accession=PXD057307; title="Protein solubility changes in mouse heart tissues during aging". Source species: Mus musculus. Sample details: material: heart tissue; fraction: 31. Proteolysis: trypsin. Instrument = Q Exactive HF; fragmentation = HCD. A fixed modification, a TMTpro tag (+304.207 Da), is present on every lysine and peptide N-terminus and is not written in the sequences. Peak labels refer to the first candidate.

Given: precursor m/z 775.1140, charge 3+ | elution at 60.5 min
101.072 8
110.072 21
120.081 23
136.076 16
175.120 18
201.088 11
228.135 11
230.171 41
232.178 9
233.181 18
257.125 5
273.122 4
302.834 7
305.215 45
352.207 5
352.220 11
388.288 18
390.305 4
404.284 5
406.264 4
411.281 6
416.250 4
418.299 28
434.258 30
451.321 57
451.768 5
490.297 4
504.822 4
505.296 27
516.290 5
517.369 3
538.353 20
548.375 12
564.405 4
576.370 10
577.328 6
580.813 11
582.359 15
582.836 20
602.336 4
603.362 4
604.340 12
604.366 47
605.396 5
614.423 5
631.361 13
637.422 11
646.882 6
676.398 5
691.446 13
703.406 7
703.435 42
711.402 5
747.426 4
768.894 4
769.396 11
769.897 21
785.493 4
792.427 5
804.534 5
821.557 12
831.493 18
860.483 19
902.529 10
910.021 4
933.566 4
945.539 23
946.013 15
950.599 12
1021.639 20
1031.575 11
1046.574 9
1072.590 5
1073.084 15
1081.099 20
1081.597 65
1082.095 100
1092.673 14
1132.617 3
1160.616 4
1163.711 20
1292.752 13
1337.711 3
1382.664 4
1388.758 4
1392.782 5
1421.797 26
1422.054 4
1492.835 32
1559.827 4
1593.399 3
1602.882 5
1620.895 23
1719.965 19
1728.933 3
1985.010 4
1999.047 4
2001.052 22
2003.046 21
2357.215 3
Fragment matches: 451.321 y1; 821.557 y4; 411.281 y4++; 950.599 y5; 1021.639 y6; 1092.673 y7; 1163.711 y8; 582.359 y8++; 1292.752 y9; 646.882 y9++; 1421.797 y10; 711.402 y10++; 1492.835 y11; 1620.895 y12; 1719.965 y13; 860.483 y13++; 910.021 y14++; 945.539 y15++; 434.258 b1; 505.296 b2; 604.366 b3; 703.435 b4; 831.493 b5; 902.529 b6; 1031.575 b7; 1160.616 b8; 691.446 y3-NH3; 804.534 y4-NH3; 933.566 y5-NH3; 1602.882 y12-H2O; 406.264 a1; 576.370 a3; 1132.617 a8; 101.072 Imm-Q; 305.215 whole tag
First choice: EAVVQAEEAAAEITRK
Match probability: 99%
Modified residues: only the fixed ones | Elemental formula: C88[13C]14H173N23[15N]4O33 | Explained intensity: 44% | Bonds covered: 13 of 15 | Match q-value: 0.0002 | From protein: Nucleolar protein 56 (Nop56, Q9D6Z1) | Position in protein: 423-438